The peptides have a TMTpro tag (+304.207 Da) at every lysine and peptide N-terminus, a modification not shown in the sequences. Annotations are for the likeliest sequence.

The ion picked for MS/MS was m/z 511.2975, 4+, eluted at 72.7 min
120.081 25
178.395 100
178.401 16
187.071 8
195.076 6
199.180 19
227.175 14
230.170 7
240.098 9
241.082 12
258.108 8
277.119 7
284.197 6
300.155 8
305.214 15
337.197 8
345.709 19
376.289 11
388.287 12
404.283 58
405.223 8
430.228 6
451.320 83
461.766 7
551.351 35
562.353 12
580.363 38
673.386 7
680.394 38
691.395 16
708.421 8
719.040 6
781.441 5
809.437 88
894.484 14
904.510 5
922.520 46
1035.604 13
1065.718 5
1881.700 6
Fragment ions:
y(1)	451.32
y(2)	580.36
y(3)	708.42
y(5)	894.48
b(1)	404.28
b(2)	551.35
b(3)	680.39
b(4)	809.44
b(5)	922.52
b(6)	1035.60
y(2)-H2O	562.35
y(3)-NH3	691.40
y(3)-H2O²⁺	345.71
y(9)-NH3²⁺	673.39
b(5)-H2O	904.51
a(1)	376.29
a(4)	781.44
int(GE)	187.07
int(LI-CO)	199.18
int(LI)	227.18
int(EQ-H2O)	240.10
int(EQ)	258.11
int(FE)	277.12
int(ILG)	284.20
int(LGE)	300.16
F immonium	120.08
whole tag	305.21
Putative peptide: VFEELILGEQEK (99%)
Mods: only the fixed ones
Calculated mass: 2041.1593 Da
Intensity explained: 76%
Bonds covered: 10 of 11
Protein match: Protein CAJ1 (CAJ1, P39101)
Precursor neutral mass: 2041.161 Da
Stretches of unproven order: G8-E9

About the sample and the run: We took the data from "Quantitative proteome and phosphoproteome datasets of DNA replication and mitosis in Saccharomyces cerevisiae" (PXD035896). The analysed material came from Saccharomyces cerevisiae. The sample: strain: W303; material: cells; genotype: wild type; medium: YEPD (yeast extract, peptone, glucose); method: TMT isobaric labelling. Proteolysis was carried out with trypsin. Fragmentation was done with HCD.